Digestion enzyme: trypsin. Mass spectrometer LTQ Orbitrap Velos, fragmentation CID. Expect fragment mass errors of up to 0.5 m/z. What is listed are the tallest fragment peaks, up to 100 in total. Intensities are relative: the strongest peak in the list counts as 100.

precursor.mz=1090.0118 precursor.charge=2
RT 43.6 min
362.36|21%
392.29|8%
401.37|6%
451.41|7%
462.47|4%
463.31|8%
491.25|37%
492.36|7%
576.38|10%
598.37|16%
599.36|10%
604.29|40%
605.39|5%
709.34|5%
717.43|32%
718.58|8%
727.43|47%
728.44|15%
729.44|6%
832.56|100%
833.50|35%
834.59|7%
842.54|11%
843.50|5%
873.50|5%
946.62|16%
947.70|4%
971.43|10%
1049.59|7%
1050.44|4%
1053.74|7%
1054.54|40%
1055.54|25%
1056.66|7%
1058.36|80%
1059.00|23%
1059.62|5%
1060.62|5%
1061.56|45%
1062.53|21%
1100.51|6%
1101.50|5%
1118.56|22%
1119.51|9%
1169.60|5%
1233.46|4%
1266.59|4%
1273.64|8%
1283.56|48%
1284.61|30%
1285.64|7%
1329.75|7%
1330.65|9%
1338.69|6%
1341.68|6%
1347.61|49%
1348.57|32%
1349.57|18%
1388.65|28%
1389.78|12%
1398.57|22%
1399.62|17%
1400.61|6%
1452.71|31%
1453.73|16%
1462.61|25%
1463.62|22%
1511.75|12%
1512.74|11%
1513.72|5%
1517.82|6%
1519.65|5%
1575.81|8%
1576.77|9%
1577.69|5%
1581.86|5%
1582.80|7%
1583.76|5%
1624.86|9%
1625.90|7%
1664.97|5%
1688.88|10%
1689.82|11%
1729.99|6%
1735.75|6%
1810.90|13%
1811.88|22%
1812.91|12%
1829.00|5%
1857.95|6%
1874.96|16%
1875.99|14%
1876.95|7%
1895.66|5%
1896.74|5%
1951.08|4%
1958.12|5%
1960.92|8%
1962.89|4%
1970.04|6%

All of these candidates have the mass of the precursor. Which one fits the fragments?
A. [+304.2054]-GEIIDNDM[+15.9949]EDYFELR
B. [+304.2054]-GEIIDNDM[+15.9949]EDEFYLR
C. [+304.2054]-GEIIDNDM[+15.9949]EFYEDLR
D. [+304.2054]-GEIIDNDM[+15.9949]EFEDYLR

Select B ([+304.2054]-GEIIDNDM[+15.9949]EDEFYLR).

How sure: high
Peaks accounted for: 362.36: b1 | 451.41: y3 | 463.31: a2 | 491.25: b2 | 492.36: b2 M+1 | 576.38: a3 | 598.37: y4 | 604.29: b3 | 605.39: b3 M+1 | 709.34: y5-H2O | 717.43: b4 | 718.58: b4 M+1 | 727.43: y5 | 728.44: y5 M+1 | 832.56: b5 | 833.50: b5 M+1 | 842.54: y6 | 843.50: y6 M+1 | 946.62: b6 | 947.70: b6 M+1 | 971.43: y7 | 1061.56: b7 | 1062.53: b7 M+1 | 1100.51: y8-H2O | 1118.56: y8 | 1119.51: y8 M+1 | 1233.46: y9 | 1330.65: y10-NH3 | 1347.61: y10 | 1348.57: y10 M+1 | 1452.71: b10 | 1453.73: b10 M+1 | 1462.61: y11 | 1463.62: y11 M+1 | 1575.81: y12 | 1576.77: y12 M+1 | 1581.86: b11 | 1688.88: y13 | 1689.82: y13 M+1